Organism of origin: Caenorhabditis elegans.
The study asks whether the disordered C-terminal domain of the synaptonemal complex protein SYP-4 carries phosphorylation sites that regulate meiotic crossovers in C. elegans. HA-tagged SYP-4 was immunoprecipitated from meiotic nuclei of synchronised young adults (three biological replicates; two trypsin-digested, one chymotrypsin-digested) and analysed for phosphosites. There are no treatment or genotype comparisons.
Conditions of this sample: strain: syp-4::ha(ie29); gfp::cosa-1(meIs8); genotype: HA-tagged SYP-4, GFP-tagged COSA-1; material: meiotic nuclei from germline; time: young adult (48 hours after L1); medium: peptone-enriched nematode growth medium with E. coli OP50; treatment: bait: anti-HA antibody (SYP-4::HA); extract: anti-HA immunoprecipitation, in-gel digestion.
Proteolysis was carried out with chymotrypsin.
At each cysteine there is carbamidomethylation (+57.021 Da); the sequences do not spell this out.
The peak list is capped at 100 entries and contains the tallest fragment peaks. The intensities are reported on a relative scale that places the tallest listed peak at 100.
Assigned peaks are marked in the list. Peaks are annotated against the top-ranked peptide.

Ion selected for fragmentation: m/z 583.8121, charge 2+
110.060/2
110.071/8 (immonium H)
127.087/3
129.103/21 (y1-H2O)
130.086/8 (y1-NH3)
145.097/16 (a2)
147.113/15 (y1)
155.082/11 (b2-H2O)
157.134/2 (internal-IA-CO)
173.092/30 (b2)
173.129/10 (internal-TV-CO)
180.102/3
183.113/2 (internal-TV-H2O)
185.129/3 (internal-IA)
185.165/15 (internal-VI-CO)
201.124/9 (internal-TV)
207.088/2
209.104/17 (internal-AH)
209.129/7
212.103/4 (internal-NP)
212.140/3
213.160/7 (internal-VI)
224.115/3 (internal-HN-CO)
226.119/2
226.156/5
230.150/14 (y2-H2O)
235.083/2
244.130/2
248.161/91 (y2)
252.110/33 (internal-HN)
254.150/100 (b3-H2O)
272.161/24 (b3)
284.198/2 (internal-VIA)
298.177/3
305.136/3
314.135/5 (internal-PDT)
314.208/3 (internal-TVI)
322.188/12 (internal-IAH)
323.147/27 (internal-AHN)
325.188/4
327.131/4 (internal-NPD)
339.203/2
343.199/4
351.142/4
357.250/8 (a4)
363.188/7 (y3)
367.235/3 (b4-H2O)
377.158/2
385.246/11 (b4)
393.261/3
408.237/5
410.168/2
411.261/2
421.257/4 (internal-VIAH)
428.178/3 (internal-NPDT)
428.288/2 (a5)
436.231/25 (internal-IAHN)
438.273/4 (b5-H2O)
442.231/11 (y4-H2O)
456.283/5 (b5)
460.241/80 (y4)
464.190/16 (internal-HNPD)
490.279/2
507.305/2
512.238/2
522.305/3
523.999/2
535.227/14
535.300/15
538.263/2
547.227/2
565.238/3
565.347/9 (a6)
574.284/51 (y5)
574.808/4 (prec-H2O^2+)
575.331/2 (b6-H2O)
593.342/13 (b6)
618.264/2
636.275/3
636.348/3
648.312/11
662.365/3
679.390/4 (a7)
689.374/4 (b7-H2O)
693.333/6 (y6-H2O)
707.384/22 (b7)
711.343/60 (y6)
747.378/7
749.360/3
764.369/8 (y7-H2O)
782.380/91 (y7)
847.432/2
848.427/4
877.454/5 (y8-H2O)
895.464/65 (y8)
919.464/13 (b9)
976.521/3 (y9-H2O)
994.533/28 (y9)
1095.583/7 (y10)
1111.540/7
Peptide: ATVIAHNPDTK
Certainty: 0.99
Alternative assignments: n/a
Monoisotopic mass: 1165.6091 Da | Precursor error: +0.4 ppm | Explained intensity: 87% | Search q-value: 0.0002 | Specificity: one end was not made by the enzyme | Order not fixed by the main ion series: none